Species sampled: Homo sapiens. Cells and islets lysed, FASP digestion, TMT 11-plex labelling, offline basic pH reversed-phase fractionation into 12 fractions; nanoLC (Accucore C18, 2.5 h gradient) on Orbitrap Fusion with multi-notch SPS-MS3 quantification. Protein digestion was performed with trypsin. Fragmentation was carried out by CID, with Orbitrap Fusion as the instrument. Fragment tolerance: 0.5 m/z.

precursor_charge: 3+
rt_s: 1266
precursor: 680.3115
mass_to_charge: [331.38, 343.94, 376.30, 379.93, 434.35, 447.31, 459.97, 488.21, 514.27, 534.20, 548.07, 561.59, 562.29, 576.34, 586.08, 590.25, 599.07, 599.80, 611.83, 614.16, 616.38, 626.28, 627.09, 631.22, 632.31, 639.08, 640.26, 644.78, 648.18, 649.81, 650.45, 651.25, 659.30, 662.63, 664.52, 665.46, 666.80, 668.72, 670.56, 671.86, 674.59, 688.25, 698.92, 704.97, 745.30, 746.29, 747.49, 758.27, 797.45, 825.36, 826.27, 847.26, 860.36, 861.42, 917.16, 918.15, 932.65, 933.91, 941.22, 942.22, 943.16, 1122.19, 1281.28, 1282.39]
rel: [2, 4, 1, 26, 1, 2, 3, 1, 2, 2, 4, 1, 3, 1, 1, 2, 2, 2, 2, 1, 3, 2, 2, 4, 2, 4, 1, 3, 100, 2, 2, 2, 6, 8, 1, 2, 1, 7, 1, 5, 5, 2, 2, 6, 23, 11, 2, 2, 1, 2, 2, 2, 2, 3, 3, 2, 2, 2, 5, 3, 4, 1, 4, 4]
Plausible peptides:
1. [+229.1629]-AREGDC[+57.0215]GFGDGGPSGASGR 0.99
Modifications: a TMT 6/10/11-plex tag on the N-terminus and carbamidomethylation on C6; Elemental formula: C78[13C]4H128N27[15N]O31S; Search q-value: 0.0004; Protein: Carboxypeptidase D (CPD, O75976); Organism: Homo sapiens; Precursor neutral mass: 2037.913 Da
Peak annotations:
b5++ 379.93
y7 631.22
y7 isotope 632.31
b10++ 648.18
b12++ 704.97
y9 745.30
y9 isotope 746.29
b15++ 825.36
y10 860.36
y11 917.16
y14 1281.28
y14 isotope 1282.39